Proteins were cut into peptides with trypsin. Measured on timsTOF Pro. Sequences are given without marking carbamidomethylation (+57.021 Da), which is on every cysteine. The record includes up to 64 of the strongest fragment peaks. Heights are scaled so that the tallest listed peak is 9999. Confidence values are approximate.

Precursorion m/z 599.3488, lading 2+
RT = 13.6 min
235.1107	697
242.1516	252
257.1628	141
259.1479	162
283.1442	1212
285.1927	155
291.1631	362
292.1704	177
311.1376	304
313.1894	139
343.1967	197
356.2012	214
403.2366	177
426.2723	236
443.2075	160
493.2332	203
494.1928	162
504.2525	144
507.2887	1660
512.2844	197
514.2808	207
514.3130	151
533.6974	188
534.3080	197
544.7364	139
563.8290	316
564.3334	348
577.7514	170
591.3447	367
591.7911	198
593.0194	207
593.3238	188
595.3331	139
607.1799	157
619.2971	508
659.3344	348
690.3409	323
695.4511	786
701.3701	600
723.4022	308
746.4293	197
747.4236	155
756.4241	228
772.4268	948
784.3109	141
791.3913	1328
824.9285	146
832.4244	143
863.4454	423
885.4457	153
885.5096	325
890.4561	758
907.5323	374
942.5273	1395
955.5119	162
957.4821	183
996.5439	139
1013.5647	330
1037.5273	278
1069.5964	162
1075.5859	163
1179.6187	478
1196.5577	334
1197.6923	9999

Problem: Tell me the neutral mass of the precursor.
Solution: That works out to 1196.683 Da: (m/z − 1.00728) × 2.

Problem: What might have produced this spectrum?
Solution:
1) ALAGLIRPDSGK (0.99)

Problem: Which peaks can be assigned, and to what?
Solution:
- precursor, 1197.6923
- y(10)²⁺, 507.2887
- y(9), 942.5273
- y(7), 772.4268
- b(7), 695.4511
- b(9), 907.5323
- y(3), 291.1631
- y(11)²⁺ 13C, 564.3334
- y(6), 659.3344
- y(10), 1013.5647
- y(8), 885.5096
- y(11)²⁺, 563.8290
- b(5), 426.2723
- a(4), 285.1927
- b(4), 313.1894
- y(10)-NH3, 996.5439

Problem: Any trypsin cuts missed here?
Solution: None were missed.

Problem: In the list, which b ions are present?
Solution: b4, b5, b7 and b9.

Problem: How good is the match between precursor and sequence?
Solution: The calculated m/z is 599.3511, so the error is -3.9 ppm.